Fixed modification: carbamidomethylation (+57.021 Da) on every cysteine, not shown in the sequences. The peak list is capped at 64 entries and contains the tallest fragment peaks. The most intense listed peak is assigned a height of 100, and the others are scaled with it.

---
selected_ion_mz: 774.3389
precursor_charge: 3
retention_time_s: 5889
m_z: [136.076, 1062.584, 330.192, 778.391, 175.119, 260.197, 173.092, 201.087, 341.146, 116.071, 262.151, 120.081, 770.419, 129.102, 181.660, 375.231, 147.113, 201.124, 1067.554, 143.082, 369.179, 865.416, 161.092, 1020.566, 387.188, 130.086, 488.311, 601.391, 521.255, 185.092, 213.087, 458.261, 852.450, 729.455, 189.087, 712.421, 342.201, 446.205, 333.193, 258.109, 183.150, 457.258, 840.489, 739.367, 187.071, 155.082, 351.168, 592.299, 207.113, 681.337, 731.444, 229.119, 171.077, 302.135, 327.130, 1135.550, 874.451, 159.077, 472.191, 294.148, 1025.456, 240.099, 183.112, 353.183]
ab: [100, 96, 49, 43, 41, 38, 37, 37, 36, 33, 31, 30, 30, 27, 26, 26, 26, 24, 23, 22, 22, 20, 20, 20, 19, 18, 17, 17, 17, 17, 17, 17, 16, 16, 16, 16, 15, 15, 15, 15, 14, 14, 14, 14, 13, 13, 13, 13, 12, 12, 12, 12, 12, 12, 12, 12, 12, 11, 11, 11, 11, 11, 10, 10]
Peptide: AEYPDQMLAYNCSPSFNWK, very likely, 90%
Mass error: +0.9 ppm; Explained intensity: 31%; Cleavages seen: 7 of 18; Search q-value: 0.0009; Source protein: Isocitrate lyase (icl, P9WKK7); Protein's organism: Mycobacterium tuberculosis; Precursor neutral mass: 2319.995 Da
Assignments: 147.113 (y1), 333.193 (y2), 681.337 (y5), 778.391 (y6), 865.416 (y7), 1025.456 (y8), 201.087 (b2), 129.102 (y1-H2O), 130.086 (y1-NH3), 173.092 (a2), 341.146 (PDQ internal), 446.205 (PSFN internal), 472.191 (PDQM internal), 120.081 (immonium F), 136.076 (immonium Y)

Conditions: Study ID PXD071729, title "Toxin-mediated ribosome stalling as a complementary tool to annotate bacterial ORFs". The sample comes from Mycobacterium tuberculosis H37Rv. Proteolysis: trypsin. Instrument: Orbitrap Eclipse.